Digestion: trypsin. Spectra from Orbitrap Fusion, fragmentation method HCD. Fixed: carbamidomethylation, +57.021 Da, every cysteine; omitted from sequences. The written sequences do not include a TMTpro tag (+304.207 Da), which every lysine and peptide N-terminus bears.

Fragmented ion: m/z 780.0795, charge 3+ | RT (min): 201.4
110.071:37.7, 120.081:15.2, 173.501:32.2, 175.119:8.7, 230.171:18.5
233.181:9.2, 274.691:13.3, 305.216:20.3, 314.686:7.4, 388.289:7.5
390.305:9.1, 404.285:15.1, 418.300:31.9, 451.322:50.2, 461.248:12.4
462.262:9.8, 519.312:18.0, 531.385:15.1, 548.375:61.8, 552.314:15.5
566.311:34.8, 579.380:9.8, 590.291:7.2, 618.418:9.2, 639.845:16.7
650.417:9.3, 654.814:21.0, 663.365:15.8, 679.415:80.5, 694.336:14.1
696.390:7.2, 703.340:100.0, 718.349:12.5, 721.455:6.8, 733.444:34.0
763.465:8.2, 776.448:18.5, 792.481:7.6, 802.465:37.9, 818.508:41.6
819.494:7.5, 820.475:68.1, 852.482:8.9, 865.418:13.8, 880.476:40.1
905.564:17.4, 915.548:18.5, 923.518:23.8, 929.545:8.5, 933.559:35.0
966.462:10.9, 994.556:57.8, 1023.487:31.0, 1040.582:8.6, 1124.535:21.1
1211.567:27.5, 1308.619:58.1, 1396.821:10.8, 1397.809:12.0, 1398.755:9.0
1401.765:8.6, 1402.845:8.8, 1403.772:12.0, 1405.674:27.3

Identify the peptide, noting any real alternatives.
- LLSDSLPPSTGTFQEAQSR (confidence 99%)

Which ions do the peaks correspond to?
imm(F) 120.081; y1 175.119; cleaved tag 305.216; a1 390.305; b1 418.300; y4 461.248; b2 531.385; y5 590.291; b3 618.418; y12(2+) 654.814; y13-H2O(2+) 694.336; y13(2+) 703.340; y6 718.349; b4 733.444; a5 792.481; b5-H2O 802.465; b5 820.475; y7 865.418; a6 905.564; b6-H2O 915.548; b6 933.559; y8 966.462; y9 1023.487; y10 1124.535; y11 1211.567; y12 1308.619; y13 1405.674

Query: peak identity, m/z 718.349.
For m/z 718.349, the assignment is y6: the last 6 residues (QEAQSR), charge 1+.

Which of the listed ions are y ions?
y1, y4, y5, y6, y7, y8, y9, y10, y11, y12 and y13.

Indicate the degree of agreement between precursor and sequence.
theoretical_mz=780.0785; error=+1.3 ppm.